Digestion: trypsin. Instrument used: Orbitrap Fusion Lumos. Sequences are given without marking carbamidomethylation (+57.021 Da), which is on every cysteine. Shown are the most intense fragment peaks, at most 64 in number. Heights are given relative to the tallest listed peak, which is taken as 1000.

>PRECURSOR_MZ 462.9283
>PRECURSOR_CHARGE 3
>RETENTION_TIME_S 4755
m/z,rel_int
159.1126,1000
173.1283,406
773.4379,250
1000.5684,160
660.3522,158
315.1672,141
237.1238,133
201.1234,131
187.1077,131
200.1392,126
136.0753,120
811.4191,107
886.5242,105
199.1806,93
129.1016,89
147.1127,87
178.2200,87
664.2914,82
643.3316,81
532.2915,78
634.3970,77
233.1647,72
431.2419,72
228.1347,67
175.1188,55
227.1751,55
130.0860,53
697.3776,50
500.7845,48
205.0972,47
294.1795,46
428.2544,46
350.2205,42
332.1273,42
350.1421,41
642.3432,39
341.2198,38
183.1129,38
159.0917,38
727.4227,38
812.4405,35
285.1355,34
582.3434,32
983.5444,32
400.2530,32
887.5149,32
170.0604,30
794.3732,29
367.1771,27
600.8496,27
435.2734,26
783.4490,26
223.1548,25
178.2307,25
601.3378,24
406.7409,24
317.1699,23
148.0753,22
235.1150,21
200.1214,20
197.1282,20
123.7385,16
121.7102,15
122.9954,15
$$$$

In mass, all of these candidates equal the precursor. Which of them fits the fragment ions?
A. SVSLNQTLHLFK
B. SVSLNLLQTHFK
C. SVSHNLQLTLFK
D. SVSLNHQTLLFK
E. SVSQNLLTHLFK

B fits best. How many b and y ions match? 7 for A, 12 for B, 4 for C, 7 for D and 4 for E.

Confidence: secure
Explained peaks:
y(1)-H2O 129.1016
y(1)-NH3 130.0860
y(1) 147.1127
a(2) 159.1126
int(SL-CO) 173.1283
int(SL-H2O) 183.1129
b(2) 187.1077
int(LL-CO) 199.1806
int(LN-CO) 200.1392
int(SL) 201.1234
int(LL) 227.1751
int(LN) 228.1347
int(HF) 285.1355
y(2) 294.1795
int(SLN) 315.1672
int(LNL) 341.2198
int(QTH) 367.1771
int(SLNL) 428.2544
y(3) 431.2419
y(8)(2+) 500.7845
y(4) 532.2915
y(10)(2+) 600.8496
y(5)-H2O 642.3432
y(5)-NH3 643.3316
y(5) 660.3522
b(7) 727.4227
y(6) 773.4379
y(7) 886.5242
y(8)-NH3 983.5444
y(8) 1000.5684